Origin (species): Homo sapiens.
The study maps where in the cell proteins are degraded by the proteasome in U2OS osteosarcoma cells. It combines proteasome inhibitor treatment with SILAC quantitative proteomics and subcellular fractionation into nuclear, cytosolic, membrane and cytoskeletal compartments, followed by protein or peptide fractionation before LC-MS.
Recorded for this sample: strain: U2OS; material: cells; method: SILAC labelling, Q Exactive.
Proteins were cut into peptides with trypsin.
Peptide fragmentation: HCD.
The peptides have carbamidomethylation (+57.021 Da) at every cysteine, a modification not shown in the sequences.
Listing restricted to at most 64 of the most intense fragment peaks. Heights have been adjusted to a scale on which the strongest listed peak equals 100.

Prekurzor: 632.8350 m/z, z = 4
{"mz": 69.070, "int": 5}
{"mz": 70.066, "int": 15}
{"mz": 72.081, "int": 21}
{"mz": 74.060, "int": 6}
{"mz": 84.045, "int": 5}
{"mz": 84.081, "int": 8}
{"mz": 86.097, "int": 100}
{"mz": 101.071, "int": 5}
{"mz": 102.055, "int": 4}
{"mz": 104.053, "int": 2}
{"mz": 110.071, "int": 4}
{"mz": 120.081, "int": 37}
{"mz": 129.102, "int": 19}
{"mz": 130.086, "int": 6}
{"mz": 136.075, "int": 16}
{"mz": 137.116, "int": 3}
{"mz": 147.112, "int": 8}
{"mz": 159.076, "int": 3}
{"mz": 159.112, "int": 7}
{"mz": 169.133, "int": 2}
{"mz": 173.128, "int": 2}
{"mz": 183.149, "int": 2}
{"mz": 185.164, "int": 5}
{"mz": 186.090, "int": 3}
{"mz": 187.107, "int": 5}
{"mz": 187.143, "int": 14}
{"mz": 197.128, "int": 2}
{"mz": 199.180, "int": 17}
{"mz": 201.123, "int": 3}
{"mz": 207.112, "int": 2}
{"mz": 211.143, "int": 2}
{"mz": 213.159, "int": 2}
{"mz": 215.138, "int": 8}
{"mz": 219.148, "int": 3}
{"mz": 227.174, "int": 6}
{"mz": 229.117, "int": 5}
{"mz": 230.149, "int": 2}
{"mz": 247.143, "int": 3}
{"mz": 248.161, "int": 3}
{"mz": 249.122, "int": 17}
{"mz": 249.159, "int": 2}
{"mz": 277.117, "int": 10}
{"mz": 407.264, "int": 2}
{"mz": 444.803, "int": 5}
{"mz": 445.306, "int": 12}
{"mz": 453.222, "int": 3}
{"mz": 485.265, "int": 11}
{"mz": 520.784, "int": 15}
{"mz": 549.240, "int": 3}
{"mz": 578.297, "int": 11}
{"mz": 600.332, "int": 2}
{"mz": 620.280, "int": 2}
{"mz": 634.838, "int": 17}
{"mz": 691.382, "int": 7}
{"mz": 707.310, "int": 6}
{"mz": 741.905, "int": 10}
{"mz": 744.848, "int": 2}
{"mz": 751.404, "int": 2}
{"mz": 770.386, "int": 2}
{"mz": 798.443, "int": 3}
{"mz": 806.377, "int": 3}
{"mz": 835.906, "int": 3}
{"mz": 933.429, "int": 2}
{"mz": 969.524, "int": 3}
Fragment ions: 86.097 [immonium L/I]; 120.081 [immonium F]; 129.102 [y1-H2O]; 249.122 [a2]; 634.838 [y11^2+]; 199.180 [II-CO internal]; 136.075 [immonium Y]; 520.784 [y9^2+]; 70.066 [immonium P]; 187.143 [IT-CO internal]; 485.265 [y8^2+]; 578.297 [y10^2+]; 277.117 [b2]; 741.905 [y13^2+]; 147.112 [y1]; 215.138 [IT internal]; 84.081 [immonium K-NH3]; 691.382 [y12^2+]; 227.174 [II internal]; 74.060 [y1^2+]; 130.086 [y1-NH3]; 229.117 [ID internal]; 84.045 [immonium E-H2O]; 102.055 [immonium E]; 110.071 [immonium H]; 201.123 [ID-CO internal]; 798.443 [y14^2+]; 969.524 [y8]; 197.128 [IT-H2O internal]; 230.149 [TK internal]; 751.404 [y19^3+]; 407.264 [y3]; 933.429 [b7]
Possible sequences:
#1 FETTKYYITIIDAPGHRDFIK (prob. 0.99)
PTMs: none; Formula: C119H178N28O33; Monoisotopic mass: 2527.3111 Da; Share of listed intensity explained: 76%; Bond coverage: 10 of 20; Taxon: Homo sapiens; Precursor neutral mass: 2527.311 Da; Residues whose order the peaks leave open: F1-E2, T3-Y7, P14-D18, F19-I20